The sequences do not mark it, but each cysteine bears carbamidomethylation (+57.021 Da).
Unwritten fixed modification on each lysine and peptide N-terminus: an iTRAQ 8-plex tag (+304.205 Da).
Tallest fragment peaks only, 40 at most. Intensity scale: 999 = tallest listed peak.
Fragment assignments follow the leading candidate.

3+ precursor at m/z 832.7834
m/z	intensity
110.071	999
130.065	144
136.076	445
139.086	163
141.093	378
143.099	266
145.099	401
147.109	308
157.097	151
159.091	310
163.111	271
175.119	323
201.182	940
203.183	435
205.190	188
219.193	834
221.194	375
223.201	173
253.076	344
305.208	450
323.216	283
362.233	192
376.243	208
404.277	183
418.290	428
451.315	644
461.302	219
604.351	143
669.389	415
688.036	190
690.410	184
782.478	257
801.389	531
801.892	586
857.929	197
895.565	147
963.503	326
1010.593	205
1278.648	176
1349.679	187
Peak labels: {"110.071": "imm H", "362.233": "b1", "451.315": "y1", "461.302": "b2", "669.389": "y3", "690.410": "b5", "782.478": "y4", "801.389": "b14 2+", "801.892": "b14 2+ 13C", "857.929": "b15 2+", "895.565": "y5", "963.503": "b8", "1010.593": "y6", "1278.648": "b11", "1349.679": "b12"}
Top candidate: GVSAATGDLSDAHDLISMK
Chance of being right: 99%
Molecular formula: C92[13C]14H178N28[15N]2O36S
Calculated mass: 2495.3151 Da
Error: +5.3 ppm
Matched intensity: 39%
Backbone bonds with an ion: 11 of 18
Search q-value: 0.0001
Organism: Penaeus vannamei
Residues the ladder does not order: S3-A5, T6-D8, L9-D11, S17-M18

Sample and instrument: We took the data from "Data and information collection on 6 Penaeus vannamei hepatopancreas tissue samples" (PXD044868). The sample comes from Penaeus vannamei. The sample: material: hepatopancreas; treatment: white spot syndrome virus infection; time: 12 h post infection. Proteins were proteolysed with trypsin. Spectrometer: Q Exactive HF.